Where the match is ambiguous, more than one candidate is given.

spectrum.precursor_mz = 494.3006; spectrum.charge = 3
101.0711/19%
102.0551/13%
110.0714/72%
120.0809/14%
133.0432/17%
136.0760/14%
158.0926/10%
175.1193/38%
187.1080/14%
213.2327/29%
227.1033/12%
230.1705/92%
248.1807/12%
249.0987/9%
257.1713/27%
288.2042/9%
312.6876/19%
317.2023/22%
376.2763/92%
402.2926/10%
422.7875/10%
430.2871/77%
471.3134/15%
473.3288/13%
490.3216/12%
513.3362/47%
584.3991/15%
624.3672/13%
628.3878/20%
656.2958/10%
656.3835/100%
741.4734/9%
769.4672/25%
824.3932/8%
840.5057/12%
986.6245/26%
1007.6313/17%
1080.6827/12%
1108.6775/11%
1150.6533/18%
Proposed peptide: (tmt)-SLPELAQHK(tmt) [very strong, 99%]
PTMs: a TMT 6/10/11-plex tag on the N-terminus and a TMT 6/10/11-plex tag on K9 | Calculated monoisotopic mass: 1479.8815 Da | Share of listed intensity explained: 67% | Backbone bonds with an ion: 7 of 8 | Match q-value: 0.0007 | From protein: BLOC-1-related complex subunit 8 (BORCS8, Q96FH0) | Taxon: Homo sapiens
Peaks accounted for:
imm(Q)	101.0711
imm(E)	102.0551
imm(H)	110.0714
int PE	227.1033
cleaved tag	230.1705
y2(2+)	257.1713
y3-17(2+)	312.6876
b1	317.2023
y1	376.2763
a2	402.2926
b2	430.2871
y2	513.3362
y3-17	624.3672
a4	628.3878
b4	656.3835
a5	741.4734
b5	769.4672
b6	840.5057

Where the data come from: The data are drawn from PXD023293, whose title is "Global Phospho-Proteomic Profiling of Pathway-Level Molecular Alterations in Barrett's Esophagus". The sample is from Homo sapiens. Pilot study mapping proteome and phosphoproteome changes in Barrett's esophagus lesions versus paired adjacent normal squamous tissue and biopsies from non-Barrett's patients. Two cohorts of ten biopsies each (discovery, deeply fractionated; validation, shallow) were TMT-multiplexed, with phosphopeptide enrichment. Biopsies lysed in 8 M urea, homogenized, reduced/alkylated, trypsin digested, TMT-11plex labelled and pooled; offline reverse-phase fractionation (discovery cohort); TiO2 phosphopeptide enrichment; Easy nLC 1200 nanoflow LC on Q Exactive HF-X, HCD; MaxQuant search. Sample conditions: material: esophageal biopsy; multiplexed: Barrett's esophagus, paired adjacent normal and non-Barrett's control biopsies. The digest was prepared with trypsin. MS used: Q Exactive HF-X. Fragments with a clear isotope pattern were recalculated as singly charged ions.